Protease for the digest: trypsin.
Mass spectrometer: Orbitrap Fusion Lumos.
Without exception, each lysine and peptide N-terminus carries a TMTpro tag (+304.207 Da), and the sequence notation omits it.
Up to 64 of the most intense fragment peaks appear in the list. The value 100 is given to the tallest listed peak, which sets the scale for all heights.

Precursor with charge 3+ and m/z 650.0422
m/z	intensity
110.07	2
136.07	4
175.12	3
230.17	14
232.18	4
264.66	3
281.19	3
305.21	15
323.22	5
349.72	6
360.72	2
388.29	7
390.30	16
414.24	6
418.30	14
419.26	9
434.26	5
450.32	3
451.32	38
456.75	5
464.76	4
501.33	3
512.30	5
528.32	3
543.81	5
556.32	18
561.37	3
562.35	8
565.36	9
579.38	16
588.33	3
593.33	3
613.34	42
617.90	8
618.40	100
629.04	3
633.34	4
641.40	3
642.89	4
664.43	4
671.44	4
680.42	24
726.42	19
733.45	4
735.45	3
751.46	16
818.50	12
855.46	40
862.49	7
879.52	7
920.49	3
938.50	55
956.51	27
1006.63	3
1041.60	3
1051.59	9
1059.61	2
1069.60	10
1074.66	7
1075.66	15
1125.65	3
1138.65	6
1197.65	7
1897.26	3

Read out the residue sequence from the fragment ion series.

The neutral mass of the precursor (m/z 650.0422, 3+) is 1947.105 Da.

Starting from water plus a proton (19.018), the y series reads from the C-terminus:
y1 451.32: +432.30 = K(+304.21)
y2 579.38: +128.06 = Q
y3 680.42: +101.04 = T
y4 751.46: +71.04 = A
y5 879.52: +128.06 = Q
From: last y ion; to: whole peptide (MH+); difference: 1068.59 = a gap of unknown composition

The b ions, taken from the N-terminus, build up from a proton (1.007):
b1 419.26: +418.25 = N with the terminal +304.21
b2 556.32: +137.06 = H
b3 613.34: +57.02 = G
b4 726.42: +113.08 = L/I
b5 855.46: +129.04 = E
b6 956.51: +101.05 = T
b7 1069.60: +113.09 = L/I
b8 1197.65: +128.05 = Q

The peptide comes out as NHGLETLQATQK, calculated mass 1947.103 Da. The ladders do not distinguish L from I.

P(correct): 99%
Peak identities:
451.32,y1
579.38,y2
680.42,y3
751.46,y4
879.52,y5
419.26,b1
556.32,b2
613.34,b3
726.42,b4
855.46,b5
956.51,b6
1069.60,b7
1197.65,b8
561.37,y2-18
562.35,y2-17
733.45,y4-18
862.49,y5-17
938.50,b6-18
1051.59,b7-18
528.32,a2
1041.60,a7
414.24,internal TLQA
110.07,H immonium
305.21,whole tag